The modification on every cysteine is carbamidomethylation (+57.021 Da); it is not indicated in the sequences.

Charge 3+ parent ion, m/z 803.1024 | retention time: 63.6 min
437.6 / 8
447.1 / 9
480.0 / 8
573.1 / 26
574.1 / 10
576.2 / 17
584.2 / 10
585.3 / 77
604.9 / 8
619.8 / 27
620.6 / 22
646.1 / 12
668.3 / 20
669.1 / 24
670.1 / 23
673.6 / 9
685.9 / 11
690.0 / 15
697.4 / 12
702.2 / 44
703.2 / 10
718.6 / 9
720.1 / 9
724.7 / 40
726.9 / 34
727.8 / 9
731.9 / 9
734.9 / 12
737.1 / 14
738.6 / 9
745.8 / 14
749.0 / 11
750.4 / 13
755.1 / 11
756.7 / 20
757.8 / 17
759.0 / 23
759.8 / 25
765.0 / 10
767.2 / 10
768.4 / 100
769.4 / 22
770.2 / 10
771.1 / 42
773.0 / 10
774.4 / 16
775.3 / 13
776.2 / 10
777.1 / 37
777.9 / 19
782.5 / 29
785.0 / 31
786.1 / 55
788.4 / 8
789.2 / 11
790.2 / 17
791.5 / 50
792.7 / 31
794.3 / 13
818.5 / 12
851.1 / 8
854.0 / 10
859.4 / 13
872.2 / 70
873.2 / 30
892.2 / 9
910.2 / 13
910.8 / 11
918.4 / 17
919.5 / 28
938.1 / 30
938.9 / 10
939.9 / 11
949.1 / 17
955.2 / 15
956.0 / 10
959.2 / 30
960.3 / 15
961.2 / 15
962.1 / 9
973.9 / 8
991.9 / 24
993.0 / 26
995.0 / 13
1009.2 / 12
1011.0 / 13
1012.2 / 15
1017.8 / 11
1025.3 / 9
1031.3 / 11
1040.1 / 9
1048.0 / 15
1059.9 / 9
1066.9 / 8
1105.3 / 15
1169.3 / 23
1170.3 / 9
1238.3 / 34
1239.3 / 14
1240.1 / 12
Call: VVLISGKEEPDAPLSPAMDAVIR (very high, 99%)
Mods: none
Precursor error: +1.0 ppm
Matched intensity: 36%
Measured neutral mass: 2406.285 Da
Order not fixed by the main ion series: V1-I4, S5-E8, P10-D11, P16-M18, D19-A20, V21-R23
Ion assignments: y5 at 573.1 | y5 iso1 at 574.1 | b11(2+) at 584.2 | y11(2+) at 585.3 | b12(2+) at 619.8 | b13(2+) at 668.3 | b14(2+) at 724.7 | y14(2+) at 726.9 | b15(2+) at 768.4 | y15(2+) at 791.5 | y8 at 872.2 | y8 iso1 at 873.2 | b9 at 955.2 | b9 iso1 at 956.0 | y9 at 959.2 | y9 iso1 at 960.3 | y19(2+) at 991.9 | b20(2+) at 1011.0 | y11 at 1169.3 | y11 iso1 at 1170.3 | b12 at 1238.3 | b12 iso1 at 1239.3

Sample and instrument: Protease for the digest: trypsin. Fragmentation | CID. Fragment m/z values are accurate only to about 0.5.